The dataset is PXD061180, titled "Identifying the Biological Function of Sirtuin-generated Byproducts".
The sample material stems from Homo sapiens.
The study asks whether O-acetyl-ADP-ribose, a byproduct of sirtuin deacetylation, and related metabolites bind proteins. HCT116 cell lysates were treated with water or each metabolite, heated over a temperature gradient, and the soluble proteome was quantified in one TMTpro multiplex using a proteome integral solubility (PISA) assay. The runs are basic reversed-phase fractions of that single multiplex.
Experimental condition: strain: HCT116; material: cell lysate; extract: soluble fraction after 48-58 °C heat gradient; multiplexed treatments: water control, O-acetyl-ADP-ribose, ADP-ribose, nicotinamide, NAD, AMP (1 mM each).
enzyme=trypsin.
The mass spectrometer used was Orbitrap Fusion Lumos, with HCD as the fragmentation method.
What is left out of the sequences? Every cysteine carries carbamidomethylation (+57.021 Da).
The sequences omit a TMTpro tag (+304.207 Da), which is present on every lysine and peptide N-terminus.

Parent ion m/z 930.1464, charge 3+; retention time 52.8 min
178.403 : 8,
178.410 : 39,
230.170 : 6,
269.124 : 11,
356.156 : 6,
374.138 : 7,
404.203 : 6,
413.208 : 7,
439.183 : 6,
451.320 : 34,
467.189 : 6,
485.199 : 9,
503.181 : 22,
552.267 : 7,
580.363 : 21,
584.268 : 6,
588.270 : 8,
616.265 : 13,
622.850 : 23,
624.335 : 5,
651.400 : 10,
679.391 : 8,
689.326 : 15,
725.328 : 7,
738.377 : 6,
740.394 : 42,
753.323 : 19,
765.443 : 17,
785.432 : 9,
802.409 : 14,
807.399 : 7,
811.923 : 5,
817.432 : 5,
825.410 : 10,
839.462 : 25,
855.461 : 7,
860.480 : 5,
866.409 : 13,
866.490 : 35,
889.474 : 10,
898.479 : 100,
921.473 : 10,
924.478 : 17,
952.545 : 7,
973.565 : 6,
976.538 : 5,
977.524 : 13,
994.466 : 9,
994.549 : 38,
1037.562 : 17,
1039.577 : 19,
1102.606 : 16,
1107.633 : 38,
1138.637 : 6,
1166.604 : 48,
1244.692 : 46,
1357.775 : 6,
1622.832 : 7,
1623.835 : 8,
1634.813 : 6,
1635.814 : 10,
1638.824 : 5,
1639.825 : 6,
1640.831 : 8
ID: M(ox)TANSVLEPGNSEVSLVCEK (confidence 0.99)
Mods: oxidation on M1; Formula: C105[13C]14H200N26[15N]4O41S2; Protein's organism: Homo sapiens; Residues the ladder does not order: M1-A3, P9-E13
Ion assignments: 451.320 y(1), 580.363 y(2), 740.394 y(3), 839.462 y(4), 952.545 y(5), 1039.577 y(6), 1138.637 y(7), 1622.832 y(12), 811.923 y(12)^2, 624.335 b(3), 738.377 b(4), 825.410 b(5), 924.478 b(6), 1037.562 b(7), 1166.604 b(8), 807.399 b(5)-H2O, 860.480 b(6)-CH4SO, 973.565 b(7)-CH4SO, 1102.606 b(8)-CH4SO, 269.124 internal PGN, 356.156 internal PGNS, 485.199 internal PGNSE, 584.268 internal PGNSEV, 1623.835 y(12) iso1